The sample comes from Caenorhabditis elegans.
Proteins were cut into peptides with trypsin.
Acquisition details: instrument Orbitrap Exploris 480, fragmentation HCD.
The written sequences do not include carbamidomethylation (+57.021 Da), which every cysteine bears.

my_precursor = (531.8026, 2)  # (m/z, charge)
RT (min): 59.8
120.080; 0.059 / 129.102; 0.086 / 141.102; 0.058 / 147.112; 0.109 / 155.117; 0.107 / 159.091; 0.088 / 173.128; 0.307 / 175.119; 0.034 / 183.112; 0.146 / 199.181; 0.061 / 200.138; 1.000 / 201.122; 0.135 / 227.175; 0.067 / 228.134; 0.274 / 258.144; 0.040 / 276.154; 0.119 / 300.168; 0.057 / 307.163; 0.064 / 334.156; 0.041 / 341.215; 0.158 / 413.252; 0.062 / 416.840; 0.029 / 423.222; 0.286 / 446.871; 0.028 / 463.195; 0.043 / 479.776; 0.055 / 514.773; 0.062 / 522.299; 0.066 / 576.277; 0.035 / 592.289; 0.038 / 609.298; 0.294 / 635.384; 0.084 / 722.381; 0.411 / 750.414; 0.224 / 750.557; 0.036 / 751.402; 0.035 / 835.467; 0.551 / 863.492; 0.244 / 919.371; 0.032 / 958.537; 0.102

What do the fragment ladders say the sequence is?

Precursor at m/z 531.8026 and 2+, hence neutral mass 1061.591 Da.

Reading the y ions from the C-terminus, with water plus a proton (19.018) as the start:
y1 147.112: +128.094 = K
y2 276.154: +129.042 = E
y3 423.222: +147.068 = F
y4 609.298: +186.076 = W
y5 722.381: +113.083 = L/I
y6 835.467: +113.086 = L/I
Step from the last y ion to MH+: 227.13 = possibly A + R, or L/I + N, or Q + V

Start at 1.007 (a proton) and follow the b series from the N-terminus:
b2 228.134: +227.127 = possibly A + R, or L/I + N, or Q + V
b3 341.215: +113.081 = L/I

Partial sequence: [gap 227.127]LLWFEK. Any L could be I.

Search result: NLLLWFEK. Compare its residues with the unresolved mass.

Gap 227.127 -> NL (227.127)
Calculated mass 1061.591 Da; observed 1061.591 Da.

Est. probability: 99%
Fragment ions: 200.14 [a2] | 835.47 [y6] | 722.38 [y5] | 609.30 [y4] | 423.22 [y3] | 228.13 [b2] | 341.22 [b3] | 276.15 [y2] | 147.11 [y1] | 159.09 [W immonium] | 129.10 [y1-H2O] | 227.18 [int LL] | 413.25 [int LLW] | 199.18 [int LL-CO] | 120.08 [F immonium] | 300.17 [int LW] | 463.20 [int WFE] | 258.14 [y2-H2O] | 576.28 [int LWFE]